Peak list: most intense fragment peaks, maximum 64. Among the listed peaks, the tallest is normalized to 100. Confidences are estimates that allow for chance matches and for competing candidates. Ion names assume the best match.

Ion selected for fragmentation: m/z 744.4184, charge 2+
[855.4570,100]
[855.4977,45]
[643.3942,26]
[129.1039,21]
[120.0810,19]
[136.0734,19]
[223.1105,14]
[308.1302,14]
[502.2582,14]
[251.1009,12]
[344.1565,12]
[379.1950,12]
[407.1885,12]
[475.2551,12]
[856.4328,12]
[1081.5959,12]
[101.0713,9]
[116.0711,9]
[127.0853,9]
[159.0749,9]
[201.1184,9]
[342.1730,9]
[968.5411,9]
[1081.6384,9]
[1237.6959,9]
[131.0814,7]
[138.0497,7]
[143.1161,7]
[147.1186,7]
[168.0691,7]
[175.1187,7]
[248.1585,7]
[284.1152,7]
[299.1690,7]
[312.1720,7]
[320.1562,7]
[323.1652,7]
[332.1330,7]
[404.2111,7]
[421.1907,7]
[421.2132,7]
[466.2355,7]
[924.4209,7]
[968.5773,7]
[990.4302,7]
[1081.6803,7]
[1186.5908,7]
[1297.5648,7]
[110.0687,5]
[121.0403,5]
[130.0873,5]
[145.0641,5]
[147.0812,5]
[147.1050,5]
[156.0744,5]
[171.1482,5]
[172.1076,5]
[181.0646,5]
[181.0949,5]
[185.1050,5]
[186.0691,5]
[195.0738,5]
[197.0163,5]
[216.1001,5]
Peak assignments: 175.1187 y1; 643.3942 y6; 855.4570 y8; 968.5411 y9; 1081.6384 y10; 251.1009 b2; 308.1302 b3; 407.1885 b4; 502.2582 b5-H2O; 223.1105 a2; 379.1950 a4; 320.1562 int. YGV; 101.0713 immonium Q; 136.0734 immonium Y
Candidate sequences:
* SYGVLIPDQGVALR (firm, 99%)
Modifications: none; Error: +5.3 ppm; Backbone bonds with an ion: 7 of 13; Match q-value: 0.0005; Residues whose order the peaks leave open: S1-Y2, P7-D8, Q9-L13

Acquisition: Sample species: Cannabis sativa. About 50 mg hypocotyl lysed (PreOmics iST), homogenized, sequentially extracted into 3 cell wall protein fractions, Bradford quantified, 50 µg digested (iST); nanoLC (Eksigent NanoLC-425) coupled to TripleTOF 6600+. Experimental condition: material: hypocotyl; treatment: cadmium + silicon. Protease: trypsin. Instrument: TripleTOF 6600 (fragmentation by CID).